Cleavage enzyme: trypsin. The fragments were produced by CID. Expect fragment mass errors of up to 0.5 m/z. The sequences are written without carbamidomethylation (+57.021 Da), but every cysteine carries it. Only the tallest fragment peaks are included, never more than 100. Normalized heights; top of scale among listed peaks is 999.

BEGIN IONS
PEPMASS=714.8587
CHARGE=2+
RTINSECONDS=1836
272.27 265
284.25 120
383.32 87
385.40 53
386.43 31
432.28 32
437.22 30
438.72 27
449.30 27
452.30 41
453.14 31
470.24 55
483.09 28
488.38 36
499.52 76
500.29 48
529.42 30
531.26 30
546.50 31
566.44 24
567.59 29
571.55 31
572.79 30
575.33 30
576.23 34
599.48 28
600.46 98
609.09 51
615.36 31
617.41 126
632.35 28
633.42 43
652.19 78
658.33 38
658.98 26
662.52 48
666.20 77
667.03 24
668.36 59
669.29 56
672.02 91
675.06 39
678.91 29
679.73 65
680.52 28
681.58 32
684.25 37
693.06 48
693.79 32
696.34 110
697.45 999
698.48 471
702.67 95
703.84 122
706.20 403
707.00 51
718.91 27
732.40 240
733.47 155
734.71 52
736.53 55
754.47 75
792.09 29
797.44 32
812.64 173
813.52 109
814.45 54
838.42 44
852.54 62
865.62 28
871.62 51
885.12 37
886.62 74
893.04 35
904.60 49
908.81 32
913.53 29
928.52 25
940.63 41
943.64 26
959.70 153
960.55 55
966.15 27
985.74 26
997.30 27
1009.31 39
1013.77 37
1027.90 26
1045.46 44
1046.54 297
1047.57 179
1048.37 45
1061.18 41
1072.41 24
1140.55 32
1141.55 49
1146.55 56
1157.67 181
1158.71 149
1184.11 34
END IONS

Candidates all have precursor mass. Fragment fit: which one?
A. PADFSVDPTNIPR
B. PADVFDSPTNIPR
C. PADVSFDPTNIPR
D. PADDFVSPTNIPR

Answer: C (PADVSFDPTNIPR).

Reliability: 99%
Ion assignments: y2 272.27, b3 284.25, b4 383.32, y3 385.40, b5-H2O 452.30, b5 470.24, y4 499.52, b6-H2O 599.48, y5 600.46, b6 617.41, y6 697.45, y6 M+1 698.48, precursor-H2O(2+) 706.20, b7 732.40, y7 812.64, y7 M+1 813.52, y8 959.70, y8 M+1 960.55, y9 1046.54, y9 M+1 1047.57, b11 1157.67, b11 M+1 1158.71